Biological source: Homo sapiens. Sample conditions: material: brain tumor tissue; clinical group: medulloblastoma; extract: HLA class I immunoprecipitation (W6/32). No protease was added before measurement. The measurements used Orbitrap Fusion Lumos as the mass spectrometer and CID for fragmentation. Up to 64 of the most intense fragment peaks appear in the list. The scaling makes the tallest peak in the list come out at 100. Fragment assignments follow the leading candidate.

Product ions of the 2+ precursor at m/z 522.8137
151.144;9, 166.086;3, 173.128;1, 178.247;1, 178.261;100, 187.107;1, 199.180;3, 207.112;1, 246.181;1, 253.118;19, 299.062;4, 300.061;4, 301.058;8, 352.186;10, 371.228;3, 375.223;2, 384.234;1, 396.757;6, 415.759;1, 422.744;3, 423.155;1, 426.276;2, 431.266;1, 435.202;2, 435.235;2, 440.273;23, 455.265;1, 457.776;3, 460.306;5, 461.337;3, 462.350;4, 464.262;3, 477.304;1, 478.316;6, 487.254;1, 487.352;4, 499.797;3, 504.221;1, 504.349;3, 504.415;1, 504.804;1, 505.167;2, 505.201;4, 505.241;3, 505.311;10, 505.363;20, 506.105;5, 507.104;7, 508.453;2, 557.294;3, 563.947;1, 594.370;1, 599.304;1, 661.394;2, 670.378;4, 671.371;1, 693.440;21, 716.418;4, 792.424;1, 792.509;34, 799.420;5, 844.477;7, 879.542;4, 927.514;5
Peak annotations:
y1 +F 166.09
y2 +S 253.12
y3 +V 352.19
y6 +PLV 661.39
b3 +NRL 384.23
b5 +PL 594.37
b6 +V 693.44
b7 +V 792.51
b7++ 396.76
b8 +S 879.54
b8++ 440.27
b4-NH3 464.26
b8-H2O++ 431.27
Putative peptide: NRLPLVVSF
Confidence: confident
Modifications: none
Precursor mass error: +0.1 ppm
Share of listed intensity explained: 32%
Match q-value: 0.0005
Organism: Homo sapiens
Residues the ladder does not order: N1-L3, P4-L5